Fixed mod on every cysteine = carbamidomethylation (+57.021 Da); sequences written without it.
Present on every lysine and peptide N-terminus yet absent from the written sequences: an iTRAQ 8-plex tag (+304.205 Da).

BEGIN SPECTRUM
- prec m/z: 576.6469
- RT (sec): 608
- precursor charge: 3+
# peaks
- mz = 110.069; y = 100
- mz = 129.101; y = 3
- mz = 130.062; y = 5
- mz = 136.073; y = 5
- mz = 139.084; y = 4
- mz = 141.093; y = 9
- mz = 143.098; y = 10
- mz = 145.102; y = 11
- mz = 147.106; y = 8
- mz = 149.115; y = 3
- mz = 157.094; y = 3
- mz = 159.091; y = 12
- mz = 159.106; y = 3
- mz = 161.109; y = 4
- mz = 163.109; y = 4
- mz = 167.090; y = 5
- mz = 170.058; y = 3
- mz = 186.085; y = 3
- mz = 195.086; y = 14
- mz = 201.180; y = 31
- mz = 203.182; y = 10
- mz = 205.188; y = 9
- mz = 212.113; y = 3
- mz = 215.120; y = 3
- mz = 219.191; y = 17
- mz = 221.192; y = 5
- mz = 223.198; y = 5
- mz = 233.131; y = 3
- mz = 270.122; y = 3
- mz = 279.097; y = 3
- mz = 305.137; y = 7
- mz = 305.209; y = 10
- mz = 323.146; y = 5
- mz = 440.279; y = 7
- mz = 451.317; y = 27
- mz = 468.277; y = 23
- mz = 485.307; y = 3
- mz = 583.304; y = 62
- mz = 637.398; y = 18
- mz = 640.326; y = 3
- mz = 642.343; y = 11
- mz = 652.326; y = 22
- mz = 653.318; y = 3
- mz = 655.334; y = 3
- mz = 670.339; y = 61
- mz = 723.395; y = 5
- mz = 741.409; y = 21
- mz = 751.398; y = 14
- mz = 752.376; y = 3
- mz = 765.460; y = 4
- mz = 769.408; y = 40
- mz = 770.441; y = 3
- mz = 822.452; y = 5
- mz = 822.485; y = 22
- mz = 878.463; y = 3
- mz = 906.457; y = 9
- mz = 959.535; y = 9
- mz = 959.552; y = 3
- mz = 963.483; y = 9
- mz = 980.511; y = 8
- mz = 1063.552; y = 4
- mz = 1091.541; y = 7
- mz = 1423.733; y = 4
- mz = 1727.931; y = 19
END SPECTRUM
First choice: YDSVHGQWK 99%
Modifications: only the fixed ones | Elemental formula: C65[13C]14H118N20[15N]2O21 | Monoisotopic mass: 1726.9252 Da | Cleavages seen: 8 of 8 | Precursor neutral mass: 1726.919 Da
Fragment annotation: 110.069 is imm(H), 583.304 is b2, 670.339 is b3, 769.408 is b4, 451.317 is y1, 468.277 is b1, 652.326 is b3-H2O, 822.485 is y4, 741.409 is a4, 1727.931 is parent, 637.398 is y2, 751.398 is b4-H2O, 195.086 is int(HG), 159.091 is imm(W), 642.343 is a3, 906.457 is b5, 959.535 is y5, 963.483 is b6, 1091.541 is b7, 440.279 is a1, 323.146 is int(HGQ), 136.073 is imm(Y), 1063.552 is a7, 765.460 is y3, 878.463 is a5

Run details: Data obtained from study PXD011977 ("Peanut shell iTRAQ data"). Derived from Arachis hypogaea. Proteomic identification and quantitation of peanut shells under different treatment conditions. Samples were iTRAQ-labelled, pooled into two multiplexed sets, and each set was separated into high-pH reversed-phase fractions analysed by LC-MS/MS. Conditions of this sample: run type: fraction series; material: shell; extract: high-pH reversed-phase peptide fraction; itraq channels: mixed treatment conditions. Proteins were cut into peptides with trypsin. Instrument for these spectra: TripleTOF 5600.